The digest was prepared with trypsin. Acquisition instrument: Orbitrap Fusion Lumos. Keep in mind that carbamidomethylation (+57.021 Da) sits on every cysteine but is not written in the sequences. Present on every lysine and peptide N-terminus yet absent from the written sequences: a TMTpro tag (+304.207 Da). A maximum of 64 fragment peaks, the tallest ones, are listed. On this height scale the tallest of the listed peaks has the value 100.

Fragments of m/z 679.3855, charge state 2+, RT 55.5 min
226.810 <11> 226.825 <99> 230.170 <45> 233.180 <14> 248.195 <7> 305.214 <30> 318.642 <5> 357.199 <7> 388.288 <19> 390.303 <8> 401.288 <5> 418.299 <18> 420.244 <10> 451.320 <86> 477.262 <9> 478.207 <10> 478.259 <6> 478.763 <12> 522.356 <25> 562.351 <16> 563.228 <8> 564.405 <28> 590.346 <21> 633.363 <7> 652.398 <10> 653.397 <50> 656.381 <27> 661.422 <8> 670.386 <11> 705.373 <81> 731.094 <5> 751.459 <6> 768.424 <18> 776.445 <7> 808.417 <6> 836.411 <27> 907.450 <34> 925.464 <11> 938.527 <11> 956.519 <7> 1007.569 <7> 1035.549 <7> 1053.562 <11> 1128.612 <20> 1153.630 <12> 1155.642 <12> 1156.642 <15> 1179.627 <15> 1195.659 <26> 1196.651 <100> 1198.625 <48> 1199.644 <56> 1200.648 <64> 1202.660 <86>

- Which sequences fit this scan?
  1) S(fo)GIDMAK | 90%

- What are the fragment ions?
  tag ion	305.21
b1	420.24
y1	451.32
b2	477.26
y2	522.36
a3	562.35
b3	590.35
y3	653.40
b4	705.37
y4	768.42
a5	808.42
b5	836.41
b6	907.45
y6	938.53

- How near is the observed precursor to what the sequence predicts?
  The error is -0.3 ppm relative to the theoretical m/z of 679.3857.

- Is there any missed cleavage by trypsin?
  There are none.